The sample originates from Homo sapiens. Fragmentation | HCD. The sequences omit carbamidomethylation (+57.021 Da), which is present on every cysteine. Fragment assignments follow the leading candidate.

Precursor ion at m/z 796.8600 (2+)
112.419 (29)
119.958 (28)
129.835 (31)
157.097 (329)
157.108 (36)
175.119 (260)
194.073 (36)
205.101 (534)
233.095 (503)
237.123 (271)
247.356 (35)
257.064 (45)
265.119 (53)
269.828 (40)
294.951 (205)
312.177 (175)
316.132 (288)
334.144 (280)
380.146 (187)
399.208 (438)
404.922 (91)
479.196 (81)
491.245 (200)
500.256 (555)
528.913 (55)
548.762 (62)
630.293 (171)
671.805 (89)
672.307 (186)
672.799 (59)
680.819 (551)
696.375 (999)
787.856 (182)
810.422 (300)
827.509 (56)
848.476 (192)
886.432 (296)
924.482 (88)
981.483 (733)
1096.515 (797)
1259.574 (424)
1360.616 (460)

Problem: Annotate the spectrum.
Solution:
* 175.12 = y1 +R
* 312.18 = y2 +H
* 399.21 = y3 +S
* 500.26 = y4 +T
* 696.38 = y6 +PV
* 810.42 = y7 +N
* 981.48 = y9 +GN
* 491.25 = y9^2
* 1096.52 = y10 +D
* 548.76 = y10^2
* 1259.57 = y11 +Y
* 630.29 = y11^2
* 1360.62 = y12 +T
* 680.82 = y12^2
* 233.10 = b2 +TM
* 334.14 = b3 +T
* 157.11 = y1-H2O
* 671.81 = y12-H2O^2
* 672.31 = y12-NH3^2
* 316.13 = b3-H2O
* 479.20 = b4-H2O
* 205.10 = a2
* 787.86 = precursor-H2O^2
* 237.12 = TY-CO internal
* 265.12 = TY internal
* 380.15 = TYD internal

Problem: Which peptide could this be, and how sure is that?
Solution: TMTYDGNNPVTSHR
Match probability: 99%
Alternative assignments: n/a

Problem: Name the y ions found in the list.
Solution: y1, y2, y3, y4, y6, y7, y9, y10, y11 and y12.